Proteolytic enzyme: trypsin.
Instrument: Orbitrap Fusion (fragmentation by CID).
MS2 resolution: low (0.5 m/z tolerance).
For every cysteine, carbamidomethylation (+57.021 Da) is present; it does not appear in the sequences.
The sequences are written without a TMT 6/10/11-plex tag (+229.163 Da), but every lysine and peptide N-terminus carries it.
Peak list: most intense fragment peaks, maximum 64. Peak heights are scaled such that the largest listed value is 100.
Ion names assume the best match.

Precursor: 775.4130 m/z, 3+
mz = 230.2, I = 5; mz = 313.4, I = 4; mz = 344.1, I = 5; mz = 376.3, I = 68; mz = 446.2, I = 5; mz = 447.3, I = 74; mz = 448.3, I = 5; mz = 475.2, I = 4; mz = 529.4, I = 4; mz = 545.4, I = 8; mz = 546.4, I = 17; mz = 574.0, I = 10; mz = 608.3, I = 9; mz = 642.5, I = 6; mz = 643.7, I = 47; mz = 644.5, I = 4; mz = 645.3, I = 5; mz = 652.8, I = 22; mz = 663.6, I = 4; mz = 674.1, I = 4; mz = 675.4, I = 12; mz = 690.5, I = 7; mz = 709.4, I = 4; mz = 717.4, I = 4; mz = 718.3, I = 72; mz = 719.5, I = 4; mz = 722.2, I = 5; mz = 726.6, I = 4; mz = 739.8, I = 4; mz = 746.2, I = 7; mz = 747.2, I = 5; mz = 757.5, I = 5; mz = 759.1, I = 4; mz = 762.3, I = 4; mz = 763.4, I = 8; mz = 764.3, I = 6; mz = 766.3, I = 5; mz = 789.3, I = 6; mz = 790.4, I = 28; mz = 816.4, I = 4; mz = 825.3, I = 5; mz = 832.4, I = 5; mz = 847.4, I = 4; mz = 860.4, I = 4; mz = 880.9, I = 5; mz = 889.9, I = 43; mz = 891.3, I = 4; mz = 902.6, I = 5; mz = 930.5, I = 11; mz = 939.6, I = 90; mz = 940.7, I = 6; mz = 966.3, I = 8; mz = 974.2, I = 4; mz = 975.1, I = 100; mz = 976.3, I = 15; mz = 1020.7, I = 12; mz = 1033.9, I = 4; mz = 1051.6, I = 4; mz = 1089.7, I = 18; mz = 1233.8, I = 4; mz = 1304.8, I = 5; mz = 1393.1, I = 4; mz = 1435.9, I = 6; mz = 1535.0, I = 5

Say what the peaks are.
ion	m/z
y1 +K	376.3
y2 +A	447.3
y3 +V	546.4
y4 +E	675.4
y5 +D	790.4
y7 +MV	1020.7
b7	847.4
b9 +EL	1089.7
b9^2	545.4
b10^2 +G	574.0
b11 +S	1233.8
b12 +A	1304.8
b12^2	652.8
b13 +M	1435.9
b13^2	718.3
b16^2 +VDE	889.9
b17^2 +V	939.6
b18^2 +A	975.1
y3-NH3	529.4
b11-H2O^2	608.3
b12-H2O^2	643.7
b13-H2O^2	709.4
b14-H2O^2	759.1
b15-H2O^2	816.4
b17-H2O^2	930.5
b18-H2O^2	966.3
y2 isotope	448.3

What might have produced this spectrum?
AAM(ox)GGLTELGSAMVDEVAK, probability 0.99

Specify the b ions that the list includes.
b7, b9, b10, b11, b12, b13, b16, b17 and b18.

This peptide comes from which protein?
EF-hand domain-containing protein (PAPYR_7501, A0ABQ8UCX7), residues 83 to 101.

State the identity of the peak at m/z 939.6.
That's b17^2 at m/z 939.6, in other words the first 17 residues (AAMGGLTELGSAMVDEV), charge 2+.